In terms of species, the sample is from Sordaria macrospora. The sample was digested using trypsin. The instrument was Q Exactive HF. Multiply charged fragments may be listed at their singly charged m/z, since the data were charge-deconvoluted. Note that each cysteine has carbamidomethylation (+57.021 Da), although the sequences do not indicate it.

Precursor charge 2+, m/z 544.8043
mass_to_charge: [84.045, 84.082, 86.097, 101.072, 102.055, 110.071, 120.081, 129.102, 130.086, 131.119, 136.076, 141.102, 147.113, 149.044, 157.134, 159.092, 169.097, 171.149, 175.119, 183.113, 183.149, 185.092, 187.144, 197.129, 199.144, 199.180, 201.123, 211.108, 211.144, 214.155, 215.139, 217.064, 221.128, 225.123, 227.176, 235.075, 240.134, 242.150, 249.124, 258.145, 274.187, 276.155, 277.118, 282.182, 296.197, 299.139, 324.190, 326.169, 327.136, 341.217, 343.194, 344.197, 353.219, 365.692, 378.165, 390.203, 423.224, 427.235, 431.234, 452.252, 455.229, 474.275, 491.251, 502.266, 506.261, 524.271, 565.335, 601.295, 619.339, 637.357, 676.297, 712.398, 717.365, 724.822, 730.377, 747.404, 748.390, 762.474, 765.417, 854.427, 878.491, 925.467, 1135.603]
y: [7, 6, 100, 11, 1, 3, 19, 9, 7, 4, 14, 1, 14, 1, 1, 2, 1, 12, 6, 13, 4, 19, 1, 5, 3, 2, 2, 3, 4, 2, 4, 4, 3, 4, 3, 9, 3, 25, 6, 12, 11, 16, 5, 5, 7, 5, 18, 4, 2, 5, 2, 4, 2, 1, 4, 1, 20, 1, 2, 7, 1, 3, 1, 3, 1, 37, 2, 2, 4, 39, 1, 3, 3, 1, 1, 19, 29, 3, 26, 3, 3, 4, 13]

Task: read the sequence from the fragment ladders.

The precursor, m/z 544.8043 with charge state 2+, has neutral mass 1087.594 Da.

y series (read from the C-terminus; start 19.018, water plus a proton):
y1 147.113: +128.095 = K
y2 276.155: +129.042 = E
y3 423.224: +147.069 = F
y4 524.271: +101.047 = T
y5 637.357: +113.086 = L/I
y6 765.417: +128.060 = Q
y7 878.491: +113.074 = L/I
MH+ minus the last y ion: 210.11 = residues not identified by this step

b ions read from the N-terminal end; the starting point is a proton (1.007):
b? 211.108: +210.101 = residues not identified by this step
b? 324.190: +113.082 = L/I
b? 452.252: +128.062 = Q
b? 565.335: +113.083 = L/I

Together the steps give <gap 210.101>LQLTFEK, with each open stretch written as its mass. Leu and Ile weigh the same, so both are written L.

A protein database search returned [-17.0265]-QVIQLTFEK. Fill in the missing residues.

210.101 = [-17.0265]-QV (calculated 210.100)
The peptide's calculated mass is 1087.591 Da.

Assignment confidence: 0.99
Peaks accounted for: 86.097 [immonium L/I] | 637.357 [y5] | 524.271 [y4] | 748.390 [y6-NH3] | 765.417 [y6] | 242.150 [int. IQ] | 423.224 [y3] | 120.081 [immonium F] | 747.404 [y6-H2O] | 324.190 [b3] | 276.155 [y2] | 147.113 [y1] | 183.113 [a2] | 258.145 [y2-H2O] | 101.072 [immonium Q] | 129.102 [y1-H2O] | 296.197 [a3] | 84.045 [a1] | 452.252 [b4] | 130.086 [y1-NH3] | 249.124 [int. TF] | 84.082 [immonium K-NH3] | 341.217 [int. VIQ] | 197.129 [int. LT-H2O] | 277.118 [int. FE] | 619.339 [y5-H2O] | 215.139 [int. LT] | 378.165 [int. TFE] | 925.467 [b8-NH3] | 211.108 [b2] | 221.128 [int. TF-CO] | 878.491 [y7] | 214.155 [int. IQ-CO] | 565.335 [b5] | 187.144 [int. LT-CO] | 491.251 [int. LTFE] | 506.261 [y4-H2O] | 102.055 [immonium E]